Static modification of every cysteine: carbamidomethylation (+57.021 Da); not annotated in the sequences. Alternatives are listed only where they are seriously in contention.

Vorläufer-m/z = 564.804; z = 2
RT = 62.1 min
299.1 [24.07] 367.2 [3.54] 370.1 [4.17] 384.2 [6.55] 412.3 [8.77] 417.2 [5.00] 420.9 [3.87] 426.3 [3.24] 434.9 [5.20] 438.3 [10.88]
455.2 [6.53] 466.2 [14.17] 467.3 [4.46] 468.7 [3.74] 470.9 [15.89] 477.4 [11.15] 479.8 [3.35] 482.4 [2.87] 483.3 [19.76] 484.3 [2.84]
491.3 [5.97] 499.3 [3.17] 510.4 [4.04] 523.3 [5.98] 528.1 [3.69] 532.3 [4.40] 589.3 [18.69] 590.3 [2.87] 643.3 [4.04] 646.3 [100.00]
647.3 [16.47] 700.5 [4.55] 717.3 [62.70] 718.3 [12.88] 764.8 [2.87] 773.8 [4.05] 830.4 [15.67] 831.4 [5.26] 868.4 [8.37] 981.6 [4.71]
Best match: LGQLAGGDRIE
Probability correct: 99%
PTMs: none; Monoisotopic mass: 1127.5935 Da; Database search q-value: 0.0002; Protein match: 2-isopropylmalate synthase (leu3, O59736); Protein positions: 276-286; Observed mass: 1127.593 Da
Ions assigned:
299.1 [24.07] [b3] 367.2 [3.54] [unassigned] 370.1 [4.17] [unassigned] 384.2 [6.55] [a4] 412.3 [8.77] [b4] 417.2 [5.00] [y3] 420.9 [3.87] [unassigned] 426.3 [3.24] [unassigned] 434.9 [5.20] [unassigned] 438.3 [10.88] [unassigned]
455.2 [6.53] [a5] 466.2 [14.17] [b5-17] 467.3 [4.46] [b5-17 iso1] 468.7 [3.74] [unassigned] 470.9 [15.89] [y9-18^2+] 477.4 [11.15] [unassigned] 479.8 [3.35] [y9^2+] 482.4 [2.87] [unassigned] 483.3 [19.76] [b5] 484.3 [2.84] [b5 iso1]
491.3 [5.97] [unassigned] 499.3 [3.17] [unassigned] 510.4 [4.04] [unassigned] 523.3 [5.98] [b6-17] 528.1 [3.69] [unassigned] 532.3 [4.40] [y4] 589.3 [18.69] [y5] 590.3 [2.87] [y5 iso1] 643.3 [4.04] [unassigned] 646.3 [100.00] [y6]
647.3 [16.47] [y6 iso1] 700.5 [4.55] [unassigned] 717.3 [62.70] [y7] 718.3 [12.88] [y7 iso1] 764.8 [2.87] [unassigned] 773.8 [4.05] [unassigned] 830.4 [15.67] [y8] 831.4 [5.26] [y8 iso1] 868.4 [8.37] [b9] 981.6 [4.71] [b10]

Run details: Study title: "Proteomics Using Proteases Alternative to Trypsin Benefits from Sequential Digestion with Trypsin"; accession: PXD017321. The specimen is from Schizosaccharomyces pombe OY26. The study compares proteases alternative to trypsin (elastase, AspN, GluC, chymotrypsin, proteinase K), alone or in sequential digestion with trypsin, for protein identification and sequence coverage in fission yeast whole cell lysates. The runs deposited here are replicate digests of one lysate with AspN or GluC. The sample: strain: oy26; material: whole cell lysate; extract: in-gel digest with GluC. Protease used: Glu-C. How were the spectra acquired? On LTQ Orbitrap Elite, using CID. Fragment tolerance: 0.5 m/z.